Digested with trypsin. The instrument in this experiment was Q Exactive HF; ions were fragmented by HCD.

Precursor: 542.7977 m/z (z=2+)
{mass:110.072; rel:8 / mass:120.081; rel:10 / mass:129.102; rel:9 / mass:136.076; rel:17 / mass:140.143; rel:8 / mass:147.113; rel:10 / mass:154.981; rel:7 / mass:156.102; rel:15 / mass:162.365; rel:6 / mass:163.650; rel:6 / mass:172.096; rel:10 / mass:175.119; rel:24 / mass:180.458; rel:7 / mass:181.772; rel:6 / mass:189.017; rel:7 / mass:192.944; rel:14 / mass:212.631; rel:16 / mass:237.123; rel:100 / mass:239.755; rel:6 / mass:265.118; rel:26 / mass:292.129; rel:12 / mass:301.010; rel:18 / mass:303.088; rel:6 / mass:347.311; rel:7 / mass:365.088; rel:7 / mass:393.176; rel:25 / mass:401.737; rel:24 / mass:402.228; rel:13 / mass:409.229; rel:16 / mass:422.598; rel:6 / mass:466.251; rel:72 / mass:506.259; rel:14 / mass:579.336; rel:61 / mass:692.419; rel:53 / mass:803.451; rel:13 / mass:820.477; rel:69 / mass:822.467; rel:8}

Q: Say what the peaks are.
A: 175.12 [y1] | 409.23 [y3] | 466.25 [y4] | 579.34 [y5] | 692.42 [y6] | 820.48 [y7] | 265.12 [b2] | 393.18 [b3] | 506.26 [b4] | 803.45 [y7-NH3] | 402.23 [y7-NH3 2+] | 237.12 [a2] | 292.13 [internal YQ] | 110.07 [immonium H] | 136.08 [immonium Y]

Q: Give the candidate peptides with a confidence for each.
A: TYQLIGPHR
Probability correct: 0.99

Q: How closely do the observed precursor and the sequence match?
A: Calculation gives m/z 542.7985, hence an error of -1.5 ppm.